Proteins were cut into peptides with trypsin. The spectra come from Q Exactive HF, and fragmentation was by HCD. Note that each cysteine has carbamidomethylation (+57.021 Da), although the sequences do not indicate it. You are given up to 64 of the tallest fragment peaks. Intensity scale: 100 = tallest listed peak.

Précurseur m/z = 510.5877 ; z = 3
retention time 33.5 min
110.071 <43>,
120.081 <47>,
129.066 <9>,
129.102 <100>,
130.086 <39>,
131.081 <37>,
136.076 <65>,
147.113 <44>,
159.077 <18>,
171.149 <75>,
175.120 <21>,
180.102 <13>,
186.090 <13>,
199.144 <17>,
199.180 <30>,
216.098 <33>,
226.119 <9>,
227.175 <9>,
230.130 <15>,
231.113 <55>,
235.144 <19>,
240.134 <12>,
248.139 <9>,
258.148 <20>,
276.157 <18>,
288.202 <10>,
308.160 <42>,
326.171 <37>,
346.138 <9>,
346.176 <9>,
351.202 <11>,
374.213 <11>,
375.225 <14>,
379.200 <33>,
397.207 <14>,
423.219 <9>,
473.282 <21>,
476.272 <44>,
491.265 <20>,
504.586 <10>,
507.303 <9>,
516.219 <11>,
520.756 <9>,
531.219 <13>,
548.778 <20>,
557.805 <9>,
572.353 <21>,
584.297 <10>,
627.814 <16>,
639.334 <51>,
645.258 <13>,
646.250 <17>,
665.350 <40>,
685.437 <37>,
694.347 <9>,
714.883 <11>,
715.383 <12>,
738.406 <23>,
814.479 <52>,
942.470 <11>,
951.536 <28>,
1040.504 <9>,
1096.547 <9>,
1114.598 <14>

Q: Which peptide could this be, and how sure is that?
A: QFSAN[+0.9840]DKVYTVEK (almost certain)

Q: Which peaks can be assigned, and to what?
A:
129.102,y1-H2O
136.076,Imm-Y
639.334,y5
120.081,Imm-F
476.272,y4
147.113,y1
130.086,y1-NH3
738.406,y6
491.265,y8²⁺
258.148,y2-H2O
548.778,y9²⁺
276.157,y2
646.250,b6-H2O
627.814,b11²⁺
230.130,y4-NH3²⁺
375.225,y3
531.219,b5-H2O
584.297,y10²⁺
504.586,parent-H2O³⁺
346.138,b3-NH3
248.139,a2
1096.547,y9

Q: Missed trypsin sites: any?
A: 1, C-terminal to K7.

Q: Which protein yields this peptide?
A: Phosphoglucomutase-1 (Pgm1, Q9D0F9), residues 458 to 470.

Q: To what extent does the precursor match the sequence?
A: The deviation from the calculated m/z of 510.5876 is +0.2 ppm.